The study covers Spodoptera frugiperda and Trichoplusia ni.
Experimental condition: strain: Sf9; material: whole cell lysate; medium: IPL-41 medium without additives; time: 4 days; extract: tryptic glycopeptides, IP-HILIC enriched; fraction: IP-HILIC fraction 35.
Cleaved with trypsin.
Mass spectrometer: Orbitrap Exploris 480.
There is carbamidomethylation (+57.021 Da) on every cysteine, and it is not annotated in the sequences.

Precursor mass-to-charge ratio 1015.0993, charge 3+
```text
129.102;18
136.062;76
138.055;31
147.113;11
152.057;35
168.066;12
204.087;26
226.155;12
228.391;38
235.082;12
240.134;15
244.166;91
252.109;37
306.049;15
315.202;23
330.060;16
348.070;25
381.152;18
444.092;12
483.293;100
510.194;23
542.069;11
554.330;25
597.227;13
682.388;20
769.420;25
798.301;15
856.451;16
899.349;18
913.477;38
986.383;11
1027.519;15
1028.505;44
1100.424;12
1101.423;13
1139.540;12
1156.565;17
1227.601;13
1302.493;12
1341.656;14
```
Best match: NHEESSNTSNSNGNTENAQN(deam)GSSGAAPAAPK
Match confidence: fairly high
Mods: deamidation on N20; Elemental formula: C117H183N41O55; Error: -0.7 ppm; Explained intensity: 66%; Bonds covered: 20 of 30; Source protein: RING-type E3 ubiquitin transferase (LOC118264175, A0A2H1VGA3); Location: 157-187; Organism: Spodoptera frugiperda
Peak labels: 129.102 [y1-H2O], 147.113 [y1], 226.155 [y2-H2O], 235.082 [b2-NH3], 240.134 [internal-AAP], 244.166 [y2], 252.109 [b2], 315.202 [y3], 381.152 [b3], 483.293 [y5], 510.194 [b4], 554.330 [y6], 597.227 [b5], 682.388 [y8], 769.420 [y9], 798.301 [b7], 856.451 [y10], 899.349 [b8], 913.477 [y11], 986.383 [b9], 1028.505 [y12], 1100.424 [b10], 1101.423 [b10 M+1], 1139.540 [y13-NH3], 1156.565 [y13], 1227.601 [y14]